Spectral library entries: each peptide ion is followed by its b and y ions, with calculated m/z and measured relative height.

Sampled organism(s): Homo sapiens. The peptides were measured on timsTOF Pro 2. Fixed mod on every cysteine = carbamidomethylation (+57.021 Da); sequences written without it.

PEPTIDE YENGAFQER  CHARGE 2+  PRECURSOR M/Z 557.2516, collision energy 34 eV
- 432.220 [59] = y(3)
- 579.289 [10] = y(4)
- 650.326 [47] = y(5)
- 707.347 [96] = y(6)
- 821.390 [100] = y(7)
- 950.433 [72] = y(8)

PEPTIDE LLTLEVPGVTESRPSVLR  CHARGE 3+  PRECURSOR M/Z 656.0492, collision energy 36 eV
- 328.223 [57] = b(3)
- 522.793 [73] = y(9) 2+
- 571.356 [64] = y(5)
- 649.365 [70] = y(12) 2+
- 698.899 [77] = y(13) 2+
- 763.420 [91] = y(14) 2+
- 814.489 [46] = y(7)
- 819.962 [100] = y(15) 2+
- 870.486 [73] = y(16) 2+
- 927.028 [65] = y(17) 2+

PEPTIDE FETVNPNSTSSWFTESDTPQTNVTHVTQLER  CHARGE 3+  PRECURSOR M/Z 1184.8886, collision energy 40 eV
- 378.166 [100] = b(3)
- 477.234 [70] = b(4)
- 591.277 [71] = b(5)
- 913.456 [38] = y(16) 2+
- 1282.107 [12] = y(22) 2+
- 1522.797 [35] = y(13)

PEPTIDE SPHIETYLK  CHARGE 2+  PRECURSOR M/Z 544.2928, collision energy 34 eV
- 260.197 [74] = y(2)
- 322.151 [72] = b(3)
- 423.260 [81] = y(3)
- 435.235 [90] = b(4)
- 524.308 [74] = y(4)
- 564.278 [82] = b(5)
- 653.350 [70] = y(5)
- 665.325 [32] = b(6)
- 766.435 [59] = y(6)
- 828.389 [27] = b(7)
- 903.493 [100] = y(7)

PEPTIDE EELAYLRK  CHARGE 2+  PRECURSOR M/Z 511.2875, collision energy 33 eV
- 259.092 [56] = b(2)
- 303.214 [62] = y(2)
- 416.298 [22] = y(3)
- 579.361 [100] = y(4)
- 650.398 [89] = y(5)
- 763.482 [81] = y(6)
- 892.525 [7] = y(7)

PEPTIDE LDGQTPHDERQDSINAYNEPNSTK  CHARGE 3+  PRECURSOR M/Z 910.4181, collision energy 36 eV
- 414.198 [47] = b(4)
- 515.246 [37] = b(5)
- 696.811 [100] = b(12) 2+
- 933.435 [45] = y(16) 2+
- 952.437 [41] = y(8)
- 970.940 [40] = b(17) 2+
- 1108.004 [78] = y(19) 2+
- 1137.517 [54] = y(10)
- 1251.068 [46] = y(22) 2+

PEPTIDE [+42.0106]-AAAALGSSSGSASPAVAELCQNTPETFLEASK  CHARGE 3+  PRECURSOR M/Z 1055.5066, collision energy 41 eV
- 256.129 [100] = b(3)
- 305.182 [60] = y(3)
- 327.166 [58] = b(4)
- 434.225 [65] = y(4)
- 440.250 [77] = b(5)
- 497.272 [54] = b(6)
- 584.304 [24] = b(7)
- 671.336 [68] = b(8)
- 682.838 [19] = y(12) 2+
- 694.377 [39] = y(6)
- 758.368 [39] = b(9)
- 762.854 [61] = y(13) 2+
- 795.425 [62] = y(7)
- 819.396 [53] = y(14) 2+
- 902.421 [20] = b(11)
- 1021.520 [56] = y(9)
- 1053.015 [23] = y(19) 2+
- 1060.491 [35] = b(13)
- 1122.568 [39] = y(10)
- 1175.565 [59] = y(22) 2+
- 1204.076 [57] = y(23) 2+
- 1236.611 [40] = y(11)
- 1247.592 [43] = y(24) 2+
- 1334.624 [33] = y(26) 2+
- 1363.135 [57] = y(27) 2+
- 1364.669 [15] = y(12)
- 1419.677 [15] = y(28) 2+
- 1455.195 [53] = y(29) 2+
- 1524.700 [43] = y(13)

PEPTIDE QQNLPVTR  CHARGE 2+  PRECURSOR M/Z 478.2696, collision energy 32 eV
- 276.167 [77] = y(2)
- 371.167 [40] = b(3)
- 375.235 [61] = y(3)
- 472.288 [100] = y(4)
- 585.372 [53] = y(5)
- 699.415 [74] = y(6)
- 827.473 [20] = y(7)

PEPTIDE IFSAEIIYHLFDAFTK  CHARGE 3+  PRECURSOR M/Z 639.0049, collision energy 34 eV
- 261.160 [62] = b(2)
- 348.192 [100] = b(3)
- 489.756 [60] = y(8) 2+
- 548.271 [66] = b(5)
- 571.287 [99] = y(9) 2+
- 581.293 [71] = y(5)
- 661.356 [85] = b(6)
- 684.372 [73] = y(11) 2+
- 728.361 [58] = y(6)
- 748.893 [67] = y(12) 2+
- 827.927 [76] = y(14) 2+
- 841.445 [84] = y(7)
- 901.462 [72] = y(15) 2+
- 978.504 [40] = y(8)
- 1141.568 [98] = y(9)
- 1254.652 [24] = y(10)